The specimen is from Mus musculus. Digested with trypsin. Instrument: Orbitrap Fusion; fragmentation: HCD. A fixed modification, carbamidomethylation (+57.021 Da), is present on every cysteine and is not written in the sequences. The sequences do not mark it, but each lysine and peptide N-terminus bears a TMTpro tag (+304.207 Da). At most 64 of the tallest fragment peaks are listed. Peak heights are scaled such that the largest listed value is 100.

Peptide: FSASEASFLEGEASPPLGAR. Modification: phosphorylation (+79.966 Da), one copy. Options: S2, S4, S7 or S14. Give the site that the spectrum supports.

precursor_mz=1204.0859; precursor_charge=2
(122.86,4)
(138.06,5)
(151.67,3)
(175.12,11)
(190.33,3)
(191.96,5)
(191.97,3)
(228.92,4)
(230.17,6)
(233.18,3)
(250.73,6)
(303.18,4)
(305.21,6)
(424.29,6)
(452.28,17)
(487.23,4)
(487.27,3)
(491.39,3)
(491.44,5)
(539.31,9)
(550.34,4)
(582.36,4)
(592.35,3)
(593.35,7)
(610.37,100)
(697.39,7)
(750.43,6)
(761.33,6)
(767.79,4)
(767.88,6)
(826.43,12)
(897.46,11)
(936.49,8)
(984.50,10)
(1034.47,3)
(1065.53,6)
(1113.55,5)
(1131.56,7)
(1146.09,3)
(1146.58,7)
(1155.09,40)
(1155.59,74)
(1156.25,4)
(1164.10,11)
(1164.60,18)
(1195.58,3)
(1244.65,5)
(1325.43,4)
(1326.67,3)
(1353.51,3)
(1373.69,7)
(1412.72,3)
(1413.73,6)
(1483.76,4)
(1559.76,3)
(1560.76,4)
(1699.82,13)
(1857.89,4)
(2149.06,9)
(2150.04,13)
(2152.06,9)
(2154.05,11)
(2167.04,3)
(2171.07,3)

Modification site S14, peptide FSASEASFLEGEAS[Phospho]PPLGAR. Fits S14, not S7: b7 at 984.50, b8 at 1131.56 and b10 at 1373.69. The ion evidence from b5 at 826.43, b7 at 984.50 and b8 at 1131.56 matches a modified S14 and not a modification on S4. The modification must be on S14, not on S2, to fit b2 at 539.31, b5 at 826.43 and b7 at 984.50.

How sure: confident
Identified fragments:
ion	m/z
y1	175.12
y3	303.18
y6	610.37
y10	1034.47
b1	452.28
b2	539.31
b4	697.39
b5	826.43
b6	897.46
b7	984.50
b8	1131.56
b9	1244.65
b10	1373.69
b12	1559.76
y6-NH3	593.35
y8-H3PO4	750.43
y10-H3PO4	936.49
y11-H3PO4	1065.53
y15-H3PO4	1483.76
y19-H3PO4	1857.89
b8-H2O	1113.55
b11-H2O	1412.72
b14-H3PO4	1699.82
a1	424.29
a3	582.36
prec-H3PO4²⁺	1155.09
prec-NH3²⁺	1195.58
intact tag	305.21
prec-H3PO4²⁺ 13C	1155.59
b12 13C	1560.76